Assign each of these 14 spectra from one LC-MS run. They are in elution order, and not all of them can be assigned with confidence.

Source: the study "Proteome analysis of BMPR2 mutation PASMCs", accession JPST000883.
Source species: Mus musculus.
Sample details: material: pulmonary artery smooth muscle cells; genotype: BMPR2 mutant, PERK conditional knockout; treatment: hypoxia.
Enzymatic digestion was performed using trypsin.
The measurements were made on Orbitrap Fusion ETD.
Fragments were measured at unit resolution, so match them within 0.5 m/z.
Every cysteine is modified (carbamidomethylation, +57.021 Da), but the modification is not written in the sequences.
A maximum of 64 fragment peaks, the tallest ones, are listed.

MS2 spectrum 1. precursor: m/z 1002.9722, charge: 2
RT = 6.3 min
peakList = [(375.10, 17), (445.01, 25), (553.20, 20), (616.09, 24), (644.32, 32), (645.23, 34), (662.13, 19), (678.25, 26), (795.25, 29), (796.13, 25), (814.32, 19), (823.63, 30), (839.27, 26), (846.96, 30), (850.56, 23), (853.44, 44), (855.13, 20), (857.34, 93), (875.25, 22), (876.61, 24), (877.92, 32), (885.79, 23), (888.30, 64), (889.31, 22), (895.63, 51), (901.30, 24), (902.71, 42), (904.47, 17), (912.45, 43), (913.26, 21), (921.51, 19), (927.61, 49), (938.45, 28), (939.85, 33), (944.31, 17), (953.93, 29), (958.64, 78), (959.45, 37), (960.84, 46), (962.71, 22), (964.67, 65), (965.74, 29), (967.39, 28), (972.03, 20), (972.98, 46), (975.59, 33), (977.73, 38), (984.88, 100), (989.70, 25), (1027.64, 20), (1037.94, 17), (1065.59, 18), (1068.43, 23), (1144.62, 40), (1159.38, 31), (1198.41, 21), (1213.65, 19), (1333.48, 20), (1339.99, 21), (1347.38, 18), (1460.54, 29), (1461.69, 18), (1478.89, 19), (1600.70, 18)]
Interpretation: TDAQKTESPAEGKEQEEK (confident)
Mods: none
Order not shown by the fragments: T1-T6, E7-S8, A10-K13, E14-Q15, E16-K18
Peak assignments: 958.64: b9+ | 1144.62: y10+ | 959.45: b9+ isotope | 645.23: b6+ | 850.56: y15-H2O++ | 1198.41: b12-NH3+ | 662.13: y5+ | 1213.65: y11-H2O+ | 1600.70: b15+

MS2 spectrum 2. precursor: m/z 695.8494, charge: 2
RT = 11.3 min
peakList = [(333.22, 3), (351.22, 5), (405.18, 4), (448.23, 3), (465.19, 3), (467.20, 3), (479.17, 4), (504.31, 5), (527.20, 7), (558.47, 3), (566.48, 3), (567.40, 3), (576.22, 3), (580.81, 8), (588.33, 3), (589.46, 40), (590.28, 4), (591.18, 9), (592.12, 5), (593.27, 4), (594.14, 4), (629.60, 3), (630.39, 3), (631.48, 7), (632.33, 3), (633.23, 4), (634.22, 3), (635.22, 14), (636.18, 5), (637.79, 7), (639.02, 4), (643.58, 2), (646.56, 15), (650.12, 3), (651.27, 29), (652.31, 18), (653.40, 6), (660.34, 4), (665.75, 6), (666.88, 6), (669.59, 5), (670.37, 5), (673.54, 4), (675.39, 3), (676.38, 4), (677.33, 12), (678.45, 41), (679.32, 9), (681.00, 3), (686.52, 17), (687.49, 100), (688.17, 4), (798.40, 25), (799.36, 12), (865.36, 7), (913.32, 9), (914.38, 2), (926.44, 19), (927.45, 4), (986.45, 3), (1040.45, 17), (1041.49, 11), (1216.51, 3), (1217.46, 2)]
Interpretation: VNHNKYMVTER (confident)
Mods: none
Order not shown by the fragments: T9-E10
Peak assignments: 589.46: y9++ | 798.40: y6+ | 926.44: y7+ | 686.52: precursor-H2O++ | 1040.45: y8+ | 646.56: y10++ | 635.22: y5+ | 799.36: y6+ isotope | 1041.49: y8+ isotope | 636.18: y5+ isotope | 504.31: y4+ | 351.22: b3+ | 927.45: y7+ isotope | 405.18: y3+ | 986.45: b8+ | 448.23: b4-NH3+ | 576.22: b5-NH3+ | 333.22: b3-H2O+ | 1216.51: b10+ | 465.19: b4+ | 1217.46: b10+ isotope

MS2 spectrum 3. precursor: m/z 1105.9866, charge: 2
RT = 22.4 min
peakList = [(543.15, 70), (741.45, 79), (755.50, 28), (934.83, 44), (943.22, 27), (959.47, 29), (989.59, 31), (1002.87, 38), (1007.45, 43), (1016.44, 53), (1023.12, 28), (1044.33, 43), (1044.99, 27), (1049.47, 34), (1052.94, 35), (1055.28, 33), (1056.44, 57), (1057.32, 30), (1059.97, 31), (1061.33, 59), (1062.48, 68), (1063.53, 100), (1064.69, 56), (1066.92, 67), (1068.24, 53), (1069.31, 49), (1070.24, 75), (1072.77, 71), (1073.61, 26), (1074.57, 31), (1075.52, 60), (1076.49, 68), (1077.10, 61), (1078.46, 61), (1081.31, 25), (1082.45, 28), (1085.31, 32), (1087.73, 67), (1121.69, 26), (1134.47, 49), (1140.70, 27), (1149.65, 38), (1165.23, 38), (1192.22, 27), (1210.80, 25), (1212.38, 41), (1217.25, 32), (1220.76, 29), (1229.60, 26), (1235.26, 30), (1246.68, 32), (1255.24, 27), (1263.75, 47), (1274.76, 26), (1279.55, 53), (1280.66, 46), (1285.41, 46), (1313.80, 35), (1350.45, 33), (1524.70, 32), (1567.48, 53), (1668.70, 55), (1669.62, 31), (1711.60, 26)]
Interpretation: HLFTSTSSATDSGCDTPPSSR (fairly confident)
Mods: only the fixed ones
Order not shown by the fragments: H1-T6, T10-D11, S12-D15, P17-R21
Peak assignments: 1063.53: y10+ | 543.15: y5+ | 1064.69: y10+ isotope | 1668.70: b16+ | 1567.48: b15+ | 1279.55: y12+ | 1280.66: y12+ isotope | 1350.45: y13+ | 1524.70: y15+ | 1669.62: b16+ isotope | 959.47: y9-NH3+ | 1274.76: b13-H2O+

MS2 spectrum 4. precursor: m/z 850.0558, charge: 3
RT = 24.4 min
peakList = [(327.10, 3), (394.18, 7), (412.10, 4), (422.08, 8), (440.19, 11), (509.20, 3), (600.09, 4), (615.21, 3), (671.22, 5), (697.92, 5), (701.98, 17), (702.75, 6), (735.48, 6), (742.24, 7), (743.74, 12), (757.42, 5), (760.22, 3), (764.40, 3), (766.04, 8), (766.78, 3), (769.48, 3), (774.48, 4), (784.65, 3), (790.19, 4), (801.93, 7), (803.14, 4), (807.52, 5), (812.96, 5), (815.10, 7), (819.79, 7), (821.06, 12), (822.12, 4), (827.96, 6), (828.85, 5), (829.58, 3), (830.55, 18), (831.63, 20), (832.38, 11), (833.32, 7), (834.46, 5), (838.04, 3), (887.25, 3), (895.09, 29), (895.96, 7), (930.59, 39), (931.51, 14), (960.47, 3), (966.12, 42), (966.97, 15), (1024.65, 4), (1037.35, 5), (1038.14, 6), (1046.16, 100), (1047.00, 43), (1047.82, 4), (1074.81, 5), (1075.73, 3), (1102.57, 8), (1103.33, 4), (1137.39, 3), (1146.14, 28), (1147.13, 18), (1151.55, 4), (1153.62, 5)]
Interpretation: EQSICAAEEQPTEDGQSDANKIK (fairly confident)
Mods: only the fixed ones
Order not shown by the fragments: E1-Q2, P11-D14, G15-K23
Peak assignments: 1046.16: y19++ | 966.12: y18++ | 930.59: y17++ | 895.09: y16++ | 1146.14: y21++ | 830.55: y15++ | 701.98: y13++ | 440.19: b4-H2O+ | 766.04: y14++ | 1102.57: y20++ | 327.10: b3-H2O+ | 760.22: b7+ | 960.47: y9+

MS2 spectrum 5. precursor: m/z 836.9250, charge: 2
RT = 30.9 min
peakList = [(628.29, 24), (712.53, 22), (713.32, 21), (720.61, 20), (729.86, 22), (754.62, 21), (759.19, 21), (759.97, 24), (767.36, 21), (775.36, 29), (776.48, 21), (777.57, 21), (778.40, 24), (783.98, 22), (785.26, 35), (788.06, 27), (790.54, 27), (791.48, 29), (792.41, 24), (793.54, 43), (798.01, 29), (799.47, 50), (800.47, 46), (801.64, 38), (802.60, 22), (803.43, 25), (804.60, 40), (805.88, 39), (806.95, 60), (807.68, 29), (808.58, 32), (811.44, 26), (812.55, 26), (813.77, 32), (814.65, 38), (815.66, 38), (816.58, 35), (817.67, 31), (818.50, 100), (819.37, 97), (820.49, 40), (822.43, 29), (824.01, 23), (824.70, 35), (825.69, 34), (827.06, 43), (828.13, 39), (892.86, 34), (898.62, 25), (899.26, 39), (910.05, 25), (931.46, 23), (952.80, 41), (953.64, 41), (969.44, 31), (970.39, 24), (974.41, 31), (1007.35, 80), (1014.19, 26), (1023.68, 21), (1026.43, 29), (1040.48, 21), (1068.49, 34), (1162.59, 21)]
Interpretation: [Acetyl]-MNRPTAQGAVNLSGSK (tentative)
Peak assignments: 1068.49: b10+ | 969.44: b9+ | 775.36: y8+ | 970.39: b9+ isotope

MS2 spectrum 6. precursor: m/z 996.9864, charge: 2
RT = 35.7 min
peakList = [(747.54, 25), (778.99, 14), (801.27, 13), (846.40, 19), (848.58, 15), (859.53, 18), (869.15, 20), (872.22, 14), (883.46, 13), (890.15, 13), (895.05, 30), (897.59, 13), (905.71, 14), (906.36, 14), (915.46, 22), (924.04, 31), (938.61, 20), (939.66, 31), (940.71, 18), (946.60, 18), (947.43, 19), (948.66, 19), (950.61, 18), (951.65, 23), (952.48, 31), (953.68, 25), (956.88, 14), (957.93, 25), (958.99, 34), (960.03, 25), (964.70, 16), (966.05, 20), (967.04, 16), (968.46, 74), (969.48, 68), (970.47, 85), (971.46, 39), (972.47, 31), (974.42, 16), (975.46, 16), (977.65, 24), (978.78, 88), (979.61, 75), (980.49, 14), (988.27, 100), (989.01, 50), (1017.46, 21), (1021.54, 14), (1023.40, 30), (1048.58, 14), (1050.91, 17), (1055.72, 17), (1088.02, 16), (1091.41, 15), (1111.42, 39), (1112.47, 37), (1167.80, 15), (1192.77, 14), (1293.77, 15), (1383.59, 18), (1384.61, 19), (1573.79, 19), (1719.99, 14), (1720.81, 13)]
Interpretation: QQQDEAYLASLRADQEK (fairly confident)
Mods: none
Order not shown by the fragments: Q3-D4, E5-A6, Y7-L8, L11-K17
Peak assignments: 988.27: precursor-H2O++ | 924.04: b16++ or y16-H2O++ | 747.54: y13++ | 1017.46: y9+ | 869.15: y15++ | 846.40: b7-NH3+ | 859.53: y7+ | 946.60: y8+ | 1293.77: y11+

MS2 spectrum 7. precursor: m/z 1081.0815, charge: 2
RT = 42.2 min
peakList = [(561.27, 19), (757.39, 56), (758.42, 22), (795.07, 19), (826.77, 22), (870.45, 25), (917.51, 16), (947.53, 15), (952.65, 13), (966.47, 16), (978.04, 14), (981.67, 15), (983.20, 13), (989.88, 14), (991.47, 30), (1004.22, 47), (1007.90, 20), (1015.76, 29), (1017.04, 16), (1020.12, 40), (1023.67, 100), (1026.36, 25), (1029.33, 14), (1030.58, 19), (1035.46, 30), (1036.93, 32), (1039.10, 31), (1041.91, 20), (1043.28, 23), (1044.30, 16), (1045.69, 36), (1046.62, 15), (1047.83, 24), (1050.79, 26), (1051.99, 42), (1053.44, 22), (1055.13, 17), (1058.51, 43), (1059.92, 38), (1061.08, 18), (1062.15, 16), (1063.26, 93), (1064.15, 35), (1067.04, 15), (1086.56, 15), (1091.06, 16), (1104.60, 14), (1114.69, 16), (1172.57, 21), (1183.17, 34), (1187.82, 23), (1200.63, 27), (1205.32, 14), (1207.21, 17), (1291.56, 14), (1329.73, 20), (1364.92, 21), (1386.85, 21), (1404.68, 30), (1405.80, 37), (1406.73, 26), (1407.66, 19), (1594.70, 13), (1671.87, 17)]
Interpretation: ISSVSEVMKDSKLPVAQSQK (fairly confident)
Mods: none
Order not shown by the fragments: I1-K9, D10-K12, P14-V15, Q17-K20
Peak assignments: 757.39: y7+ | 1058.51: b10-H2O+ | 1404.68: b13+ | 1200.63: y11+ | 870.45: y8+ | 758.42: y7+ isotope | 561.27: y5+ | 1671.87: b16+ | 1291.56: b12+

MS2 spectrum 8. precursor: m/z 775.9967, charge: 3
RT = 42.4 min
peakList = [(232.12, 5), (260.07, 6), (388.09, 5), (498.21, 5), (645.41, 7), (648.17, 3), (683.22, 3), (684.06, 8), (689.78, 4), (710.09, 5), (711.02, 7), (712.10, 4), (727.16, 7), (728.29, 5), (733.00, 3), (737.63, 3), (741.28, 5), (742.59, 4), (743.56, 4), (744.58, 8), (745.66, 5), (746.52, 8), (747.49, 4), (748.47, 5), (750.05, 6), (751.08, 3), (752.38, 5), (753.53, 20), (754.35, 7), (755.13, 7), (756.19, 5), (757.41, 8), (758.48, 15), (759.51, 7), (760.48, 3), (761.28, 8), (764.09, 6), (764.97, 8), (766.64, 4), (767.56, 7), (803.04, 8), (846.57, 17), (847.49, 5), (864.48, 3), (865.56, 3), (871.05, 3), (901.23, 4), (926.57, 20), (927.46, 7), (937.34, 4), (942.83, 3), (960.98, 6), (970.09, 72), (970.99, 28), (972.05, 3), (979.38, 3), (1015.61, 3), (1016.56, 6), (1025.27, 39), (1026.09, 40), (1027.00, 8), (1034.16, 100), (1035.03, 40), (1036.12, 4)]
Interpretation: CVQSCSVSYYLDHSSEGGYK (confident)
Mods: only the fixed ones
Order not shown by the fragments: C1-V2, S8-L11, H13-K20
Peak assignments: 1034.16: y18++ | 970.09: y17++ | 753.53: y13++ | 926.57: y16++ | 846.57: y15++ | 803.04: y14++ | 260.07: b2+ | 388.09: b3+ | 232.12: a2+ | 864.48: y8+ | 979.38: y9+

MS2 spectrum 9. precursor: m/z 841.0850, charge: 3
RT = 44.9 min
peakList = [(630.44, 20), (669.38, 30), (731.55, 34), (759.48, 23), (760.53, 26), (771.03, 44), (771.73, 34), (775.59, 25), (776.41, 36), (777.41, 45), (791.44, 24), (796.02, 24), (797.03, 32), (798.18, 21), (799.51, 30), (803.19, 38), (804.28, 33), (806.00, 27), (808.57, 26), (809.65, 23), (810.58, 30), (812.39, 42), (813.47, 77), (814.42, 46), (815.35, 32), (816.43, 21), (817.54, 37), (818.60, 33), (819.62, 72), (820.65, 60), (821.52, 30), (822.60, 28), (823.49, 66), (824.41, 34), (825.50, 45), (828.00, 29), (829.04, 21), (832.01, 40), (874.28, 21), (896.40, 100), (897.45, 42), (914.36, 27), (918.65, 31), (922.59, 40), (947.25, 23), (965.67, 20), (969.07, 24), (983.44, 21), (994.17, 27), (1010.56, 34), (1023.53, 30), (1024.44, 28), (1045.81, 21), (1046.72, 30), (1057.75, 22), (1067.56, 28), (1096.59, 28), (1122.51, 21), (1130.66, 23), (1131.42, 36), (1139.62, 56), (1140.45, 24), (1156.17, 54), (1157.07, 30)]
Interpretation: SSQQASHVAPKETFTYEWTVPK (fairly confident)
Mods: none
Order not shown by the fragments: S2-A5, S6-V8, P10-F14, W18-V20, P21-K22
Peak assignments: 896.40: b9+ | 813.47: y13++ | 1139.62: b20++ | 825.50: b8+ | 897.45: b9+ isotope | 812.39: y21+++ | 922.59: y7+ | 1010.56: y17++ | 1023.53: y8+ | 759.48: y6+ | 630.44: y5+

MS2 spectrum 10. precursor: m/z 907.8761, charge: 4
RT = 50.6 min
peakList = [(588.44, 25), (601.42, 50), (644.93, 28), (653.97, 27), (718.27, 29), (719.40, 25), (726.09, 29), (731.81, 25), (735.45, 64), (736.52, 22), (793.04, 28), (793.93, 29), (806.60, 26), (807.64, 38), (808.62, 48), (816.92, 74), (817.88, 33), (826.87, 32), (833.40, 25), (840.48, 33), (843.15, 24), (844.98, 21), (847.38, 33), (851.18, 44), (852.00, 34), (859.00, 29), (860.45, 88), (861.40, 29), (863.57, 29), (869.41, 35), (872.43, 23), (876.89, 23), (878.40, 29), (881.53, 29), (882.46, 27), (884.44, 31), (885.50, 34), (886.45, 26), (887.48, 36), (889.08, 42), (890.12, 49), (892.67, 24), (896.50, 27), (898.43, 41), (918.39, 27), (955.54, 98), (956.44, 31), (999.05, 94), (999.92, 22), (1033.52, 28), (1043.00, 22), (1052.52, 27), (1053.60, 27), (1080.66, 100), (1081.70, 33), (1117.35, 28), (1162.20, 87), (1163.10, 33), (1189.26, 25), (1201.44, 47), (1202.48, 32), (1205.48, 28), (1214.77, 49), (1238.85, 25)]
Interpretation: HYSPLCGSDGTMYYSPCYAGCPADAETDLGGQK (fairly confident)
Mods: only the fixed ones
Order not shown by the fragments: H1-T11, P16-C17, Y18-C21, P22-A23, T27-K33
Peak assignments: 1080.66: y20++ | 955.54: y18++ | 999.05: y19++ | 860.45: b15++ | 1162.20: y21++ | 816.92: b14++ | 735.45: b13++ | 1214.77: b21++ | 1201.44: y12+ | 847.38: y8+ | 826.87: y16++ | 1202.48: y12+ isotope | 718.27: y7+ | 1205.48: b21-H2O++ | 1033.52: y10+ | 653.97: b12++ | 918.39: y9+ | 588.44: b11++

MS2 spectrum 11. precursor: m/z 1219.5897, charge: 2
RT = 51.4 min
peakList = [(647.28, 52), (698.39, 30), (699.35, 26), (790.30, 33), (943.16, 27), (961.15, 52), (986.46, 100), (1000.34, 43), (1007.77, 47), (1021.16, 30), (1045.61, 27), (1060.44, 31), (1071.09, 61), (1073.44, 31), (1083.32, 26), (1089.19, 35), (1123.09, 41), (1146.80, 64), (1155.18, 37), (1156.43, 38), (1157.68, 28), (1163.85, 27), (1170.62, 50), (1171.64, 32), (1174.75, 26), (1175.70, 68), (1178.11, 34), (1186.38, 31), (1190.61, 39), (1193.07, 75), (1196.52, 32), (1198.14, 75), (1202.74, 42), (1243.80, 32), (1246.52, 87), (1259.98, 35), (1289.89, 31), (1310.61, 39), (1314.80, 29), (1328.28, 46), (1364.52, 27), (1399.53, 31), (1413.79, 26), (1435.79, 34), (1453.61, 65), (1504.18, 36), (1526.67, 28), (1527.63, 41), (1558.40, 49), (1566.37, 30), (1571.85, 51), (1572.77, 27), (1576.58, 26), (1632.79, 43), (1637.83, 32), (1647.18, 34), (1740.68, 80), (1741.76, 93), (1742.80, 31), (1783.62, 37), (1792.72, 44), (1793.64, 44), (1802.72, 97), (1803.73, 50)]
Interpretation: IYNYTPDMKREDVDYIFQK (fairly confident)
Mods: none
Order not shown by the fragments: I1-Y4, P6-D7, M8-R10, E11-D12, V13-D14, Y15-K19
Peak assignments: 1741.76: b14+ isotope | 1740.68: b14+ | 1571.85: y12+ | 1156.43: y9+ | 1783.62: y14+ | 698.39: y5+ | 1526.67: b12+ | 943.16: y15++ | 1572.77: y12+ isotope

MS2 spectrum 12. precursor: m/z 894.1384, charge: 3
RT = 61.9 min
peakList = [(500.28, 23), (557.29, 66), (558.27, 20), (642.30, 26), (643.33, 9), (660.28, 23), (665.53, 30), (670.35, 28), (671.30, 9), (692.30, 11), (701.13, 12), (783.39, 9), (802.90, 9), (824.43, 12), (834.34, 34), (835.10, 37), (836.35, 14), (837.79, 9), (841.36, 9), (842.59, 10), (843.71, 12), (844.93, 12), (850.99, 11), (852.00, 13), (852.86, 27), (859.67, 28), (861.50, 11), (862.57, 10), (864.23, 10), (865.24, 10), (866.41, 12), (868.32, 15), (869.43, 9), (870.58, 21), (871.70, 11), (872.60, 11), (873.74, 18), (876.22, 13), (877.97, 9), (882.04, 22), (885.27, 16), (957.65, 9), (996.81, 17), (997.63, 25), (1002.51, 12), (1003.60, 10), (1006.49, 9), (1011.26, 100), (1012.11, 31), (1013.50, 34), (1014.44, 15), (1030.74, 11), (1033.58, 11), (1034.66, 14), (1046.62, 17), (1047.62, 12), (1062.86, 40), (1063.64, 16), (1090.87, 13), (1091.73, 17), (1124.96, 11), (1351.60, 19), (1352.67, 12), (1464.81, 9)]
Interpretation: TLSSEAAPQQPGLAPQAYSLIGPEVR (fairly confident)
Mods: none
Order not shown by the fragments: T1-A6, P8-Q10, P11-L13, P15-A17, P23-R26
Peak assignments: 1011.26: y19++ | 557.29: y5+ | 1062.86: b21++ | 834.34: y16++ | 1013.50: b10+ | 665.53: y12++ | 670.35: y6+ | 642.30: b7-H2O+ | 500.28: y4+ | 660.28: b7+ | 870.58: y8+ | 558.27: y5+ isotope | 1351.60: b14+ | 1046.62: y20++ | 1014.44: b10+ isotope | 1352.67: b14+ isotope | 701.13: y13++ | 824.43: b17++ | 1033.58: y9+ | 871.70: y8+ isotope | 1006.49: b20++ | 671.30: y6+ isotope | 783.39: y7+ | 643.33: b7-H2O+ isotope

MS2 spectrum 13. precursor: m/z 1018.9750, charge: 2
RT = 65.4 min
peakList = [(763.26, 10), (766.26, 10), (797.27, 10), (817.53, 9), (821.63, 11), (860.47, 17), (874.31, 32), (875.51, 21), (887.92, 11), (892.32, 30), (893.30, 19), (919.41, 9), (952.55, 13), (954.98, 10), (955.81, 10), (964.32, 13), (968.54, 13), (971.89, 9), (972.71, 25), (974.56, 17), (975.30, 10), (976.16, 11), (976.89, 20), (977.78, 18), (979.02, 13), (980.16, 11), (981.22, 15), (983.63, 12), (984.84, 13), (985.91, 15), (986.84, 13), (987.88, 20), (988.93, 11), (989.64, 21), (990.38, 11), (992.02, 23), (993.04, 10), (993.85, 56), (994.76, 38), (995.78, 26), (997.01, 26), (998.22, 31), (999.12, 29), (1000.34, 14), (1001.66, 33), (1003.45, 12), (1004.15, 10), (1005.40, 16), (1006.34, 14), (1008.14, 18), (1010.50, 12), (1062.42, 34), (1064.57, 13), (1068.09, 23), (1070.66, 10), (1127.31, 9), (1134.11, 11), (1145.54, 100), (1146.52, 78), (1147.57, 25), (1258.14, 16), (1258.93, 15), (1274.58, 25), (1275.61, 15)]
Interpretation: TLDCSWEPGVDTTLTWR (fairly confident)
Mods: only the fixed ones
Order not shown by the fragments: T1-W6, P8-R17
Peak assignments: 1145.54: y10+ | 1146.52: y10+ isotope | 874.31: b7-H2O+ | 892.32: b7+ or y7+ | 1274.58: y11+ | 875.51: b7-H2O+ isotope | 1275.61: y11+ isotope | 763.26: b6+

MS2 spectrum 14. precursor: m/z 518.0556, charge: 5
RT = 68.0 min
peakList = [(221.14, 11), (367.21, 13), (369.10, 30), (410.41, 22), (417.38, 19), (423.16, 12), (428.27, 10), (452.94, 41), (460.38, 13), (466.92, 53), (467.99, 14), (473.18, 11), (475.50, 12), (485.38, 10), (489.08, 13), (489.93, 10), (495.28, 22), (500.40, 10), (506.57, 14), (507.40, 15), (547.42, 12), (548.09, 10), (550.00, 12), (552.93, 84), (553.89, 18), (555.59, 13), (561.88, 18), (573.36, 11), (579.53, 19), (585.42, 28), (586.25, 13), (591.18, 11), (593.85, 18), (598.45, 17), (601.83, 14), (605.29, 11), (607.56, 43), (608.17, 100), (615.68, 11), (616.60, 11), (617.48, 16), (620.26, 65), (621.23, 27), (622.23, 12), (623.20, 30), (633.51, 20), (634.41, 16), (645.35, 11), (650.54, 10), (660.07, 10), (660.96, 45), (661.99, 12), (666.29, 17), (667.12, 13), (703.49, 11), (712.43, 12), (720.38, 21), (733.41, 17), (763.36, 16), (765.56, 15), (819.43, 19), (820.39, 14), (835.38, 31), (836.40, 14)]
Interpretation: TNVLYELAQYASEPSEQEHLHK (fairly confident)
Mods: none
Order not shown by the fragments: T1-L4, L7-A8, Q9-A11, S12-E13, P14-K22
Peak assignments: 552.93: y9++ | 660.96: y11++ | 452.94: b8++ | 623.20: y16+++ | 720.38: b6+ | 591.18: b5+ | 428.27: b4+